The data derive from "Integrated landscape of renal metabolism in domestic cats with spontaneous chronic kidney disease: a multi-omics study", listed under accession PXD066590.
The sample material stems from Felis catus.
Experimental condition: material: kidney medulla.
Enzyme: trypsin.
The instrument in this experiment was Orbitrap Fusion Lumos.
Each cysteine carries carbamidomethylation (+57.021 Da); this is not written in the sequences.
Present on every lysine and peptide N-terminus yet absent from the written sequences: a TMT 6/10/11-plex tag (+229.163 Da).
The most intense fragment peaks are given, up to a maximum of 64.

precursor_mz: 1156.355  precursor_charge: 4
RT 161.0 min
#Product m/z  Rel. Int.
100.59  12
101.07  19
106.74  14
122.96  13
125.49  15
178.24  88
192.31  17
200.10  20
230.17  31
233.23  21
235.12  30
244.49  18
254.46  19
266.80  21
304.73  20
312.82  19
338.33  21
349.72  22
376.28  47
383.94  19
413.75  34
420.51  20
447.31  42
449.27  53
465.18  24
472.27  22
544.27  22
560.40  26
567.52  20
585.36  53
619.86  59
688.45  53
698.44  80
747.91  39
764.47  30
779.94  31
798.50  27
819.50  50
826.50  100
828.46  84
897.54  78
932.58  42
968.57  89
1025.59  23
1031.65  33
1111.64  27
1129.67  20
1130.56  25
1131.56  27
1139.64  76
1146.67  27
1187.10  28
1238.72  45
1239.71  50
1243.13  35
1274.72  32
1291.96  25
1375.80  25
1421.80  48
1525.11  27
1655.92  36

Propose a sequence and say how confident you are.
QNLLQAAGNVGQASGELLQQIGESDTDPHFQDVLMQLAK, probability 0.99

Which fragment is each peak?
376.28 y1 +K, 447.31 y2 +A, 560.40 y3 +L, 688.45 y4 +Q, 819.50 y5 +M, 932.58 y6 +L, 1031.65 y7 +V, 1146.67 y8 +D, 1274.72 y9 +Q, 1421.80 y10 +F, 1655.92 y12 +PH, 828.46 y12^2, 1130.56 y18^2, 1187.10 y19^2 +I, 472.27 b2 +QN, 585.36 b3 +L, 698.44 b4 +L, 826.50 b5 +Q, 897.54 b6 +A, 968.57 b7 +A, 1025.59 b8 +G, 1139.64 b9 +N, 1238.72 b10 +V, 1111.64 a9, 200.10 internal QA, 235.12 internal PH, 101.07 immonium Q, 230.17 tag ion, 1239.71 b10 M+1